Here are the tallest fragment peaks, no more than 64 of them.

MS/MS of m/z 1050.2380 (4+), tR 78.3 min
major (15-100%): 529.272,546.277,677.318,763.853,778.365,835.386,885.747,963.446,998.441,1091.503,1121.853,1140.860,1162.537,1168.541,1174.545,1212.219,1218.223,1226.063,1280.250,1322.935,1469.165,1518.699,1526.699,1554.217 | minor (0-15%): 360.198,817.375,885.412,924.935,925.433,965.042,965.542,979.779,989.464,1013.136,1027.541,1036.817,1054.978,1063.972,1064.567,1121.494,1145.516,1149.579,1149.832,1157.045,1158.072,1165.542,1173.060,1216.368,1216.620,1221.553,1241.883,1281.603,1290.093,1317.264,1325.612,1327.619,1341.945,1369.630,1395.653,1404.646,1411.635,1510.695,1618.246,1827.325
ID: DRVSAPPGSSAQQNMPPQM(+15.99)MGGPIQASAEVAQQGTMWQGR (likely, 70%); else DRVSAPPGSSAQQNMPPQMM(+15.99)GGPIQASAEVAQQGTMWQGR (unlikely, 30%)
Protein: AT-rich interactive domain-containing protein 1A (Arid1a, A2BH40) | Protein positions: 1463-1502 | Measured neutral mass: 4196.923 Da
Peak labels, assuming the first: 546.277 y4+, 835.386 y7+, 1526.699 b15+, 763.853 b15++, 677.318 y5+, 1469.165 b29++, 1162.537 y10+, 778.365 y6+, 1518.699 b30++, 1554.217 b31++, 1091.503 y9+, 963.446 y8+, 1226.063 b24++, 529.272 b5+, 1327.619 y25-H2O++, 360.198 y3+, 1325.612 b26++, 1618.246 b32++, 1290.093 b25++, 925.433 b18++ isotope, 817.375 y7-H2O+, 1063.972 b20++, 1395.653 b14+, 1404.646 b28++, 1145.516 y10-NH3+, 924.935 b18++

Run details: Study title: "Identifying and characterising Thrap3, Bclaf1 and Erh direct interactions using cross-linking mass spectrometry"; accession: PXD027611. Origin (species): Mus musculus. Conditions of this sample: strain: mouse embryonic stem cells; material: nuclear extract; treatment: DSSO cross-linking; extract: anti-ARID1A immunoprecipitation, high-pH reversed-phase fractionated. Protease used: trypsin. Mass spectrometer: Orbitrap Fusion Lumos. Fragmentation method: CID.